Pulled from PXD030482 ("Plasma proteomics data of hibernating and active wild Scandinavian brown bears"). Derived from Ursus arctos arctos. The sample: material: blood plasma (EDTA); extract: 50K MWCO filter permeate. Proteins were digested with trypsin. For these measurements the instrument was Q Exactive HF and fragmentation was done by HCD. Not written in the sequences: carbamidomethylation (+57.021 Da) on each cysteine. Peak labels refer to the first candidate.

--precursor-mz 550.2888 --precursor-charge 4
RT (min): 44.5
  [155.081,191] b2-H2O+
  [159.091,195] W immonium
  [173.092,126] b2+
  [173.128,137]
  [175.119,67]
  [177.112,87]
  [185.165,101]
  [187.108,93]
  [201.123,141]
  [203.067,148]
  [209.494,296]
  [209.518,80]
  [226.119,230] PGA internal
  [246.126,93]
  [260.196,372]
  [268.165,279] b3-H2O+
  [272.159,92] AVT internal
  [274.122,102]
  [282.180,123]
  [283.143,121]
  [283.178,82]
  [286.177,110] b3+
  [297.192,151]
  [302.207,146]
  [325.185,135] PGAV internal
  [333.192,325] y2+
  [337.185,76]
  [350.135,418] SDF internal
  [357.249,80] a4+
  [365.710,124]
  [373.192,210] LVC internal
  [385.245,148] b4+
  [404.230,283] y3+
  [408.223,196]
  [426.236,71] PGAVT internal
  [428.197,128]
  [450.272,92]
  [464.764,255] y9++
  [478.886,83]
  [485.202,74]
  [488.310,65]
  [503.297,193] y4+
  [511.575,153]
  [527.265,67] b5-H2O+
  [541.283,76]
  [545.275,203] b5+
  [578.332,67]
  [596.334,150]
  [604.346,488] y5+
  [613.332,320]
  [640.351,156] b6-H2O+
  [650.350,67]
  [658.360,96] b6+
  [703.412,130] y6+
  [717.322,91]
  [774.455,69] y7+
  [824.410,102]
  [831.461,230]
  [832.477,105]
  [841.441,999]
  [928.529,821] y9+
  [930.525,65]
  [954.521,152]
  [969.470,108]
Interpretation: ATLVCLVSDFYPGAVTVAWK at M+1
Confidence in the match: 0.99
Modifications: only the fixed ones; Calculated mass: 2196.1289 Da; Matched intensity: 48%; Bonds covered: 12 of 19; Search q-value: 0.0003; Precursor neutral mass: 2197.126 Da (M+1 peak)